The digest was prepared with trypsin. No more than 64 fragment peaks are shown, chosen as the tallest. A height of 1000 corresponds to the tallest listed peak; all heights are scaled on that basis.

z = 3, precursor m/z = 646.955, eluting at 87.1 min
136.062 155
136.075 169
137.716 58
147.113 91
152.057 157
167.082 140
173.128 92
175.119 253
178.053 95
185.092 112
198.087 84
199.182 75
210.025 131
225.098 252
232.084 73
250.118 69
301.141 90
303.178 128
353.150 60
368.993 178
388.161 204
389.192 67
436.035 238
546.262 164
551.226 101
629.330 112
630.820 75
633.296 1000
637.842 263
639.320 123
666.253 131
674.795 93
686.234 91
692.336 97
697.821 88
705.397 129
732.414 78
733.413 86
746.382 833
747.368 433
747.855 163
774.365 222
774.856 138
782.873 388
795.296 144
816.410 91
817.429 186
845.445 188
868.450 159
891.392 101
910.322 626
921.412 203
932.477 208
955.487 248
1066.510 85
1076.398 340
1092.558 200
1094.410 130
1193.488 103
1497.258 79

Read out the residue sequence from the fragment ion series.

The 3+ precursor ion, m/z 646.955, has neutral mass 1937.843 Da.

The y-ion series, read from the C-terminus, with a start of 19.018 (water plus a proton):
y1 175.119: +156.101 = R
y2 303.178: +128.059 = Q
y4 546.262: +243.084 = a gap (could be D + Q, or E + N, or G + W, in either order)
y5 633.296: +87.034 = S
y6 746.382: +113.086 = L/I
y7 845.445: +99.063 = V
y8 932.477: +87.032 = S
Beyond the last y ion, up to the whole peptide (MH+): 1006.37 = an unassigned stretch

b series, reading in from the N-terminus, initial value a proton (1.007):
b2 225.098: +224.091 = a gap (could be H + S, in either order)
b3 388.161: +163.063 = Y
b4 551.226: +163.065 = Y
b5 666.253: +115.027 = D
b6 795.296: +129.043 = E
b7 910.322: +115.026 = D
b9 1094.410: +184.088 = a gap (could be P + S, in either order)
b10 1193.488: +99.078 = V

Between the cleavages of b 910.322 and y 932.477, by the precursor mass: 97.06 = P

Result: [224.091]YYDEDPSVLS[243.084]QR, incomplete where a mass is shown. I and L are not distinguished.

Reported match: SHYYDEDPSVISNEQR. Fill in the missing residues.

Gap 224.091 -> SH (224.091)
Gap 243.084 -> NE (243.086)
The peptide's calculated mass is 1937.839 Da.

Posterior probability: 0.99
Peak labels: y5 (633.296); y6 (746.382); b7 (910.322); b9-H2O (1076.398); y1 (175.119); b2 (225.098); y8 (932.477); b3 (388.161); y7 (845.445); immonium Y (136.075); y4 (546.262); b6 (795.296); internal PS-H2O (167.082); b5 (666.253); b9 (1094.410); y2 (303.178); internal PS (185.092); b10 (1193.488); b4 (551.226)